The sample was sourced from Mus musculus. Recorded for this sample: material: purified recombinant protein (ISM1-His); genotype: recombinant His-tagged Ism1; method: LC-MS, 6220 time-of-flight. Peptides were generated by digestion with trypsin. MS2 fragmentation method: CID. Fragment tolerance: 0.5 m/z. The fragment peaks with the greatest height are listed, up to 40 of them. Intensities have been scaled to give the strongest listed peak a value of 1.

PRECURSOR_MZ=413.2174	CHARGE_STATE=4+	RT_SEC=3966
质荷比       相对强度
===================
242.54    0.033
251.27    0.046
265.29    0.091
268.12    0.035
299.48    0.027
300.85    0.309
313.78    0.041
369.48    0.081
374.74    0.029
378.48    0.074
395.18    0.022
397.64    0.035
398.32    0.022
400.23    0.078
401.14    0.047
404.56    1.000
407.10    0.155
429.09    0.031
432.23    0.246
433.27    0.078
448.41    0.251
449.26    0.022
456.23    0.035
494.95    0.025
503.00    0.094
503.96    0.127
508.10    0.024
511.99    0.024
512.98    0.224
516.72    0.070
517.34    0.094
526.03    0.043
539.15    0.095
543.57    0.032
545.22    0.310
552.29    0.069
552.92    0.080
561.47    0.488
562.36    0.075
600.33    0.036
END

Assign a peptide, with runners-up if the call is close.
QRFPPETGHPSLQR - 0.99

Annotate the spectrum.
265.29 = b4 2+; 300.85 = y5 2+; 369.48 = y6 2+ or b6-H2O 2+; 407.10 = y11 3+; 432.23 = b3; 433.27 = b3 iso1; 448.41 = y8 2+ or b8-H2O 2+; 503.96 = y9-H2O 2+; 512.98 = y9 2+; 561.47 = y10 2+; 600.33 = y5

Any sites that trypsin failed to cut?
Yes; the enzyme missed 1, after R2.